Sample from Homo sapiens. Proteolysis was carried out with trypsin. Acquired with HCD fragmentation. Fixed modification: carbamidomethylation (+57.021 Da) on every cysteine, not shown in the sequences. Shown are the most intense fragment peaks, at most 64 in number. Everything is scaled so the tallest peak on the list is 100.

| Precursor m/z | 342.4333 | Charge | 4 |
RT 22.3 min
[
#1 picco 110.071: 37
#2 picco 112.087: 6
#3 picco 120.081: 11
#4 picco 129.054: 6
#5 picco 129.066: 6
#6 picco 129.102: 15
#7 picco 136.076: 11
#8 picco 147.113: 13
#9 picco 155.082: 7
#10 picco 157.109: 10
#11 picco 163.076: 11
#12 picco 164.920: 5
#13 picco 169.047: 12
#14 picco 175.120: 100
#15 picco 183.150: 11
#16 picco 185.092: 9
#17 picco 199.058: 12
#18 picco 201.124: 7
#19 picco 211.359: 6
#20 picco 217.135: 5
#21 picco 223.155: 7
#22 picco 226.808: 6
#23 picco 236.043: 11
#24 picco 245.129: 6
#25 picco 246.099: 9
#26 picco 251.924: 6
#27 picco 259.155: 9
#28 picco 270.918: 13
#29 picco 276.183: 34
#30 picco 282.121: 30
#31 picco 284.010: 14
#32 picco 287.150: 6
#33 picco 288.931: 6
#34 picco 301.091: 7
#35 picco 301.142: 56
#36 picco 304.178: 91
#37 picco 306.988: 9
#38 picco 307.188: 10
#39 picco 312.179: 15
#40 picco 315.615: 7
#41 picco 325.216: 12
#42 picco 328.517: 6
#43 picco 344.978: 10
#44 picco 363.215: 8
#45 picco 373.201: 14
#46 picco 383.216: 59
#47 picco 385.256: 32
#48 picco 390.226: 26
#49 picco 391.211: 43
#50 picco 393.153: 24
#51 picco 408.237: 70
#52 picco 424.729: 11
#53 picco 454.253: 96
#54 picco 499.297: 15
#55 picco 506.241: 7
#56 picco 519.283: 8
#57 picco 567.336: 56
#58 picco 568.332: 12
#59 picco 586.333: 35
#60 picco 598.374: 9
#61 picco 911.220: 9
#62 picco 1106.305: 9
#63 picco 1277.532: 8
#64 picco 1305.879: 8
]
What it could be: {"RFSQGSHLAAHR": "99%"}
Formula: C58H91N23O16 | Theoretical neutral mass: 1365.7014 Da | Mass error: +2.0 ppm | Intensity explained: 51% | Cleavages seen: 8 of 11 | Stretches of unproven order: R1-F2, G5-H7
Fragment assignments: imm H (110.071) | imm R-NH3 (112.087) | imm F (120.081) | y(1)-H2O (157.109) | y(1) (175.120) | a(2) (276.183) | int. GSH (282.121) | b(2)-NH3 (287.150) | b(2) (304.178) | y(2) (312.179) | a(3) (363.215) | b(3)-H2O (373.201) | y(3) (383.216) | b(3) (391.211) | y(8)++ (424.729) | y(4) (454.253) | y(5) (567.336)